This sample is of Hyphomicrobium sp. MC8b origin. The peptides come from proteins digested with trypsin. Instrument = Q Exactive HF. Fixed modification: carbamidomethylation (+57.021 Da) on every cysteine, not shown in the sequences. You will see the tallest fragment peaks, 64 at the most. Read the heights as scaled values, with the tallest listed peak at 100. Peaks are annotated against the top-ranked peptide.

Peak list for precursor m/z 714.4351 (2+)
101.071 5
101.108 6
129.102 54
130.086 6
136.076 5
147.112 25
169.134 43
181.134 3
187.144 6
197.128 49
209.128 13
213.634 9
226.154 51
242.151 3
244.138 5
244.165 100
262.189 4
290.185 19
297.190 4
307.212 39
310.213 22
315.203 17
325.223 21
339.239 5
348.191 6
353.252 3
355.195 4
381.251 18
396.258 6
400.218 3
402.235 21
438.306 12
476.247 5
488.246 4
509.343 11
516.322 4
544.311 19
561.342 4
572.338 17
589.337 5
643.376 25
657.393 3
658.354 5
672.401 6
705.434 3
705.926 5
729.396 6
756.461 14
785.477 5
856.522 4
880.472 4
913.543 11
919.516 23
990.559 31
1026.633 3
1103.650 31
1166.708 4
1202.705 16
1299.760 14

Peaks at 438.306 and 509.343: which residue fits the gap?
The difference is 71.037, which corresponds to alanine (A), residue mass 71.037.

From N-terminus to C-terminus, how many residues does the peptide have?
14 residues.

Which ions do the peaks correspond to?
147.112,y1
244.165,y2
315.203,y3
402.235,y4
572.338,y6
643.376,y7
756.461,y8
919.516,y9
990.559,y10
1103.650,y11
1202.705,y12
1299.760,y13
226.154,b2
325.223,b3
438.306,b4
509.343,b5
672.401,b6
856.522,b8
913.543,b9
1026.633,b10
129.102,y1-H2O
130.086,y1-NH3
297.190,y3-H2O
209.128,b2-NH3
307.212,b3-H2O
101.108,a1
705.434,precursor-H2O²⁺
705.926,precursor-NH3²⁺
169.134,int(PV-CO)
197.128,int(PV)
242.151,int(IAG)
310.213,int(PVI)
348.191,int(IAY)
381.251,int(PVIA)
544.311,int(PVIAY)
657.393,int(PVIAYI)
136.076,Y immonium

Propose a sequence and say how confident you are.
KPVIAYIAGLSAPK (almost certain)

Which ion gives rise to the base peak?
m/z 244.165 is identified as y2, representing the last 2 residues (PK), charge 1+.

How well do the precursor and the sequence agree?
The deviation from the calculated m/z of 714.4347 is +0.6 ppm.

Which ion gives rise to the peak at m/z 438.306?
It is b4 at m/z 438.306: the first 4 residues (KPVI), charge 1+.

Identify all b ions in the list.
b2, b3, b4, b5, b6, b8, b9 and b10.